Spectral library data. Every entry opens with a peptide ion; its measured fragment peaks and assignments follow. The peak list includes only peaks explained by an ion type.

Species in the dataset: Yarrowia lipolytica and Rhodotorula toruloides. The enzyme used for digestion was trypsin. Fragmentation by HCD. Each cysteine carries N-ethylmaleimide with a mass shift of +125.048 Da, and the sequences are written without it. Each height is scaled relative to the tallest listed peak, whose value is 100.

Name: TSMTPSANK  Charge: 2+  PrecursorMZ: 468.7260
129.101, 7 (y1-18)
130.086, 2 (y1-17)
147.112, 3 (y1)
161.091, 39 (a2)
171.076, 6 (b2-18)
189.086, 35 (b2)
205.100, 6 (internal MT-28)
233.094, 10 (internal MT)
258.642, 5 (y5^2)
261.155, 9 (y2)
302.116, 18 (b3-18)
309.167, 4 (y6^2)
320.126, 8 (b3)
332.192, 4 (y3)
365.681, 6 (y7-18^2)
370.173, 3 (internal PSAN)
403.162, 4 (b4-18)
409.196, 7 (y8-18^2)
419.224, 7 (y4)
421.177, 6 (b4)
459.720, 6 (prec-18^2)
498.268, 4 (y5-18)
499.255, 5 (y5-17)
516.277, 100 (y5)
599.307, 5 (y6-18)
617.325, 48 (y6)
730.356, 6 (y7-18)
748.365, 65 (y7)
817.378, 4 (y8-18)
835.398, 18 (y8)
Conf.: 0.99

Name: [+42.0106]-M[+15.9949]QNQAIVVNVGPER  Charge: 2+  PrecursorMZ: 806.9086
175.118, 6 (y1)
190.052, 22 (b1)
215.114, 3 (internal QN-28)
243.108, 16 (internal QN)
254.114, 2 (b2-64)
314.146, 4 (internal NQA)
318.111, 5 (b2)
371.166, 10 (internal QNQ)
401.214, 12 (y3)
404.157, 3 (a3)
432.155, 12 (b3)
441.209, 5 (y4-17)
442.206, 5 (internal QNQA)
458.236, 51 (y4)
496.213, 4 (b4-64)
543.187, 8 (b4-17)
557.303, 11 (y5)
560.214, 32 (b4)
613.244, 4 (b5-18)
614.226, 16 (b5-17)
631.250, 86 (b5)
654.326, 4 (y6-17)
671.347, 51 (y6)
703.381, 12 (y13-18^2)
727.312, 5 (b6-17)
744.334, 24 (b6)
770.415, 55 (y7)
774.913, 6 (prec-64^2)
798.396, 5 (prec-17^2)
843.403, 10 (b7)
852.455, 3 (y8-17)
869.484, 100 (y8)
942.464, 3 (b8)
982.567, 78 (y9)
1053.604, 72 (y10)
1155.575, 10 (b10)
1164.629, 6 (y11-17)
1181.661, 22 (y11)
1295.706, 15 (y12)
1406.744, 6 (y13-17)
1423.756, 9 (y13)
Conf.: 0.99

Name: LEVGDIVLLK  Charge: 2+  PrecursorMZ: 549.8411
129.101, 2 (y1-18)
130.086, 2 (y1-17)
147.112, 4 (y1)
201.123, 2 (internal EV-28)
215.138, 52 (a2)
229.118, 1 (internal EV)
243.133, 68 (b2)
260.196, 3 (y2)
272.125, 1 (internal VGD)
286.139, 1 (internal EVG)
342.201, 3 (b3)
373.280, 7 (y3)
385.207, 4 (internal VGDI)
399.222, 2 (b4)
428.777, 5 (y8^2)
472.348, 4 (y4)
496.240, 2 (b5-18)
585.432, 7 (y5)
700.459, 4 (y6)
726.405, 2 (b7)
757.478, 47 (y7)
839.490, 1 (b8)
856.546, 100 (y8)
967.576, 4 (y9-18)
985.585, 19 (y9)
Conf.: 0.99

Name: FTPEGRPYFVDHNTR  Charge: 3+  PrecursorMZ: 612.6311
120.080, 9 (imm. F)
175.119, 1 (y1)
199.108, 2 (internal TP)
221.128, 19 (a2)
249.123, 8 (b2)
264.138, 2 (y4^2)
321.653, 1 (y5^2)
371.188, 1 (y6^2)
390.210, 2 (y3)
440.224, 1 (internal PEGR)
527.268, 11 (y4)
529.927, 75 (y13^3)
563.609, 5 (y14^3)
606.627, 3 (prec-18^3)
642.295, 4 (y5)
672.825, 1 (y11-17^2)
681.339, 14 (y11^2)
741.362, 2 (y6)
745.859, 10 (y12^2)
794.386, 100 (y13^2)
844.909, 3 (y14^2)
1148.543, 3 (y9)
Conf.: 0.99

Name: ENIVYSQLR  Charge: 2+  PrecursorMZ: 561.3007
136.075, 11 (imm. Y)
175.118, 7 (y1)
216.098, 3 (a2)
226.081, 18 (b2-18)
227.066, 2 (b2-17)
244.092, 35 (b2)
329.182, 3 (a3)
339.165, 21 (b3-18)
357.176, 18 (b3)
416.256, 3 (y3)
438.234, 5 (b4-18)
456.248, 2 (b4)
503.292, 26 (y4)
649.328, 2 (y5-17)
666.356, 100 (y5)
765.424, 70 (y6)
878.506, 20 (y7)
Conf.: 0.99

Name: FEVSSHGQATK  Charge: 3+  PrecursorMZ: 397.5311
110.071, 6 (imm. H)
120.080, 100 (imm. F)
129.102, 9 (y1-18)
130.086, 7 (y1-17)
147.112, 9 (y1)
159.112, 3 (internal VS-28)
187.107, 2 (internal VS)
201.123, 14 (internal EV-28)
211.107, 2 (internal EV-18)
225.098, 2 (internal SH)
229.118, 2 (internal EV)
230.150, 2 (y2-18)
248.160, 6 (y2)
249.123, 35 (a2)
277.118, 14 (b2)
294.120, 1 (internal SSH-18)
312.130, 2 (internal SSH)
319.197, 3 (y3)
321.172, 17 (y6^2)
323.146, 1 (internal HGQ)
355.682, 3 (y7-18^2)
364.688, 13 (y7^2)
394.183, 2 (internal HGQA)
399.198, 5 (y8-18^2)
408.204, 30 (y8^2)
430.230, 1 (y4-17)
447.255, 2 (y4)
448.733, 4 (y9-18^2)
457.738, 23 (y9^2)
486.267, 2 (y5-18)
504.276, 21 (y5)
513.254, 15 (y10-18^2)
522.255, 7 (y10^2)
623.323, 2 (y6-18)
641.335, 11 (y6)
669.295, 2 (b6-18)
728.367, 11 (y7)
797.386, 3 (y8-18)
815.399, 22 (y8)
Conf.: 0.99